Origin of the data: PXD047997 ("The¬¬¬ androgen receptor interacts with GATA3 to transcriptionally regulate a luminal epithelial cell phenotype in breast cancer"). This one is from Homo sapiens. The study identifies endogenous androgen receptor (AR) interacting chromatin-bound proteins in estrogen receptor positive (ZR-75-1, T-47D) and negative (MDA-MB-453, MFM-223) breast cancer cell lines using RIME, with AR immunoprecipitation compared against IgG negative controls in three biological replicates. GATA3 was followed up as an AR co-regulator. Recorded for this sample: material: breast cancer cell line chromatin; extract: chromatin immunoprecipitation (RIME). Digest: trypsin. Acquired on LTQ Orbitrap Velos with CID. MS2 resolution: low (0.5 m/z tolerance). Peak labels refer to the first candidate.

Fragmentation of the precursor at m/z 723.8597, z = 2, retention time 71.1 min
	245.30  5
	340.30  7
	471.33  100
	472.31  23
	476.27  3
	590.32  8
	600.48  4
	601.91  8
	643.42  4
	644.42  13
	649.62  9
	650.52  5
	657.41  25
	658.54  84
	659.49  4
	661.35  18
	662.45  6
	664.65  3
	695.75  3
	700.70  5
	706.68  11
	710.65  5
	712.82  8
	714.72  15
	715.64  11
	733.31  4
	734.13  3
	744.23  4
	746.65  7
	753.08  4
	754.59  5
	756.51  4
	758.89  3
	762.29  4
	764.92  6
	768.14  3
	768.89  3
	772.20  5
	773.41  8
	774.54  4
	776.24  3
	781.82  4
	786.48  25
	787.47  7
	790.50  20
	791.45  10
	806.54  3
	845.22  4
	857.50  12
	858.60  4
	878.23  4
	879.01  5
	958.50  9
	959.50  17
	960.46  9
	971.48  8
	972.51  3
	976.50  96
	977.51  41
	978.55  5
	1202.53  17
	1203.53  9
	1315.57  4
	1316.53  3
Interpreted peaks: 245.30 [y2 +LL], 471.33 [y4 +PE], 600.48 [y5 +E], 657.41 [y6 +G], 786.48 [y7 +E], 857.50 [y8 +A], 971.48 [y9 +N], 476.27 [b4], 590.32 [b5 +N], 661.35 [b6 +A], 790.50 [b7 +E], 976.50 [b9 +GE], 1202.53 [b11 +PE], 1315.57 [b12 +L], 643.42 [b6-H2O], 644.42 [b6-NH3], 773.41 [b7-NH3], 958.50 [b9-H2O], 959.50 [b9-NH3], 714.72 [p-H2O(2+)], 472.31 [y4 isotope], 662.45 [b6 isotope], 774.54 [b7-NH3 isotope], 787.47 [y7 isotope], 791.45 [b7 isotope], 858.60 [y8 isotope], 960.46 [b9-NH3 isotope], 972.51 [y9 isotope], 977.51 [b9 isotope], 1203.53 [b11 isotope], 1316.53 [b12 isotope]
Match: TLNFNAEGEPELL (0.99)
PTMs: none; Monoisotopic mass: 1445.7038 Da; Cleavages seen: 8 of 12; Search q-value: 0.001; Protein match: Carbonic anhydrase 2 (CA2, P00921); Position in protein: 227-239; Taxon: Bos taurus; Specificity: one end was not made by the enzyme; Order not shown by the fragments: T1-F4, P10-E11